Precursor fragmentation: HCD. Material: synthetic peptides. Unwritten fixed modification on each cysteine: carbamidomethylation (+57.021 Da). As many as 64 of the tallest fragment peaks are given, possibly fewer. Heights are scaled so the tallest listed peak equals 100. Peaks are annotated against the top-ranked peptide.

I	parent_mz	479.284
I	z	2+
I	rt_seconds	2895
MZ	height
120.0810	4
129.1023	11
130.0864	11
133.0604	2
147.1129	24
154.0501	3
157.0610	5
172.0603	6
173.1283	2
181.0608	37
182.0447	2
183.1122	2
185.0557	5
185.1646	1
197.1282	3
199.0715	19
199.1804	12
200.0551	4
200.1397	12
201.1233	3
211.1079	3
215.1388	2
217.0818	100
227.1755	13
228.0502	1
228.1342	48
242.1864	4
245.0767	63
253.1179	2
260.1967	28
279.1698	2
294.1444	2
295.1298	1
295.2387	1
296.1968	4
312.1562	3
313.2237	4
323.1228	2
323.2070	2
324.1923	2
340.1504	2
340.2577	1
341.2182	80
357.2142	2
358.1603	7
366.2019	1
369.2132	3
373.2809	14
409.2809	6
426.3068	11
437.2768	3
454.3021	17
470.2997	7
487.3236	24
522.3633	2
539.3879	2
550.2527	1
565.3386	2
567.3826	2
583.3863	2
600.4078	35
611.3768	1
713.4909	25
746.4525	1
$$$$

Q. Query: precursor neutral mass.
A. That works out to 956.553 Da: (m/z − 1.00728) × 2.

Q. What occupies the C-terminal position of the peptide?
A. Lysine, written K.

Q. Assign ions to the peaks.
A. y1 (147.11); y2 (260.20); y3 (373.28); y4 (487.32); y5 (600.41); y6 (713.49); b2 (245.08); b3 (358.16); y1-H2O (129.10); y1-NH3 (130.09); y2-H2O (242.19); y4-NH3 (470.30); y5-NH3 (583.39); b3-H2O (340.15); a2 (217.08); int LL-CO (199.18); int LN-CO (200.14); int LL (227.18); int LN (228.13); int LLN (341.22); int LLNL (454.30)

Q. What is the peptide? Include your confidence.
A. DELLNLLK
Chance of being right: 0.99

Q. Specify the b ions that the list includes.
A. b2 and b3.

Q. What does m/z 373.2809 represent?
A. The signal at m/z 373.2809 is annotated y3: the last 3 residues (LLK), charge 1+.

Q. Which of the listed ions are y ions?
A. y1, y2, y3, y4, y5 and y6.

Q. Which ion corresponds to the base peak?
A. At m/z 217.0818: a2, corresponding to the first 2 residues (DE), charge 1+, minus CO.